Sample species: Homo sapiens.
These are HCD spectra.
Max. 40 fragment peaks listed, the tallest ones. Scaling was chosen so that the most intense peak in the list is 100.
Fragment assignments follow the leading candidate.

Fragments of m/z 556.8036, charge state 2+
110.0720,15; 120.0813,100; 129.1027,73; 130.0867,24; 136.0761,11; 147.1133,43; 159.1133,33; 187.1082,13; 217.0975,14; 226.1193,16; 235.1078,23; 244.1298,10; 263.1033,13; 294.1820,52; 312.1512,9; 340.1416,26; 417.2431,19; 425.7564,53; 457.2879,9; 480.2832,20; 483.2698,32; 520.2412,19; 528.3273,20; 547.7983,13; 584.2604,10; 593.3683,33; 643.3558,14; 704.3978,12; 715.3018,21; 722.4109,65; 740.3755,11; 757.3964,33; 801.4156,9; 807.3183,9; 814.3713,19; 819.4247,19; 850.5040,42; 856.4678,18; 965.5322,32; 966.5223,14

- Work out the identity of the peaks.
  147.1133  y1 +K
294.1820  y2 +F
480.2832  y4 +SV
593.3683  y5 +L
722.4109  y6 +E
850.5040  y7 +K
425.7564  y7 2+
965.5322  y8 +D
483.2698  y8 2+
263.1033  b2 +FD
520.2412  b4 +KE
819.4247  b7 +LSV
129.1027  y1-H2O
130.0867  y1-NH3
704.3978  y6-H2O
417.2431  y7-NH3 2+
801.4156  b7-H2O
235.1078  a2
547.7983  precursor-H2O 2+
159.1133  internal SV-CO
187.1082  internal SV
244.1298  internal DK
120.0813  imm. F

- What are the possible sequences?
  FDKELSVFK (99%)

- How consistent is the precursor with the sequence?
  The theoretical value, m/z 556.8030, yields a relative error of +1.2 ppm.

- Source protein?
  Inositol polyphosphate-5-phosphatase A (INPP5A, Q14642), residues 305 to 313.

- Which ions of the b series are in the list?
  b2, b4 and b7.